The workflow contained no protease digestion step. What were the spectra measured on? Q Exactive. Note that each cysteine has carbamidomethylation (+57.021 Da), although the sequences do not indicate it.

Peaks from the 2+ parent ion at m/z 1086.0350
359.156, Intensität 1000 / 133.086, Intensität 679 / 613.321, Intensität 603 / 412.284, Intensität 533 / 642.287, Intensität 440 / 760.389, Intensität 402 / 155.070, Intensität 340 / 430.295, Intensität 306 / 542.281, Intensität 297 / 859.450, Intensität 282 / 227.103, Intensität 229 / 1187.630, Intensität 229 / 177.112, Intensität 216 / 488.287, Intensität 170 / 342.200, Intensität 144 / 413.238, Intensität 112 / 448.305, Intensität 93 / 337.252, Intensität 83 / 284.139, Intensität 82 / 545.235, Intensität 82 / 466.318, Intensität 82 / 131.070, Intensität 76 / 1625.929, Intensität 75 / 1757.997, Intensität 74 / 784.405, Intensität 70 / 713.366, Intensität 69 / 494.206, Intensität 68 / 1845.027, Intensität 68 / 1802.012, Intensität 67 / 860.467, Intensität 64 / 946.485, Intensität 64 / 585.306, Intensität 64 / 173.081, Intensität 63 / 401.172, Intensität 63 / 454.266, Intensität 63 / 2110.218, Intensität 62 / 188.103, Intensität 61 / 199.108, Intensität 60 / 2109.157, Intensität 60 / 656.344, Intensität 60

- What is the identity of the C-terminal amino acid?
  Asparagine (N).

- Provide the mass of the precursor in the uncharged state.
  Take the m/z, subtract 1.00728, multiply what remains by 2, and you get 2170.055 Da.

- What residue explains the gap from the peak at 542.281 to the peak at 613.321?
  The distance between the peaks is 71.040, which fits the residue mass of alanine (A), 71.037.

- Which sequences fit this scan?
  [Acetyl]-SLVAEAFVSQIAAAEPWPEN
Confidence in the match: almost certain, 99%

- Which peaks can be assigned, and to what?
  359.156: y3; 545.235: y4; 642.287: y5; 342.200: b3; 413.238: b4; 542.281: b5; 613.321: b6; 760.389: b7; 859.450: b8; 946.485: b9; 1187.630: b11; 199.108: internal EP-CO; 227.103: internal EP; 284.139: internal PW

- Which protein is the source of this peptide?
  Metaxin-2 (MTX2, O75431), residues 2 to 21.

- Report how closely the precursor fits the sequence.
  Against the calculated m/z of 1086.0364, the error is -1.3 ppm.

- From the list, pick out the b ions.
  b3, b4, b5, b6, b7, b8, b9 and b11.

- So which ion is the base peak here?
  m/z 359.156 corresponds to y3, i.e. the last 3 residues (PEN), charge 1+.